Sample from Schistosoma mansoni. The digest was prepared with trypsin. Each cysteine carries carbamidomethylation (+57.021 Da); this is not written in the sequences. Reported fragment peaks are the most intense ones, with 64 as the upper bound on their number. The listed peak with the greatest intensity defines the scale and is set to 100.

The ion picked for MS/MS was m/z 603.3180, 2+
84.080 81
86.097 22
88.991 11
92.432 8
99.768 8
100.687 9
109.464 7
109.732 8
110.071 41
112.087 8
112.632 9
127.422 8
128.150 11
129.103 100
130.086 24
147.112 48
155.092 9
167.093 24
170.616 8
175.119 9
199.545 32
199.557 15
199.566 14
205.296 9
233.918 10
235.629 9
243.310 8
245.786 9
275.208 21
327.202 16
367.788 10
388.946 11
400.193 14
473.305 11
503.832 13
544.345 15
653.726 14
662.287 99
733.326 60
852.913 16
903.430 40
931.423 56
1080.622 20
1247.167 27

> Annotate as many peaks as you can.
147.112 y1; 275.208 y2; 473.305 y4; 544.345 y5; 400.193 b4; 662.287 b6; 733.326 b7; 931.423 b9; 129.103 y1-H2O; 130.086 y1-NH3; 903.430 a9; 327.202 internal-PTK; 84.080 imm. K-NH3; 112.087 imm. R-NH3

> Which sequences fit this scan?
RGADFDAPTKK
Match confidence: 99%

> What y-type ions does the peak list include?
y1, y2, y4 and y5.

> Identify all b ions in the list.
b4, b6, b7 and b9.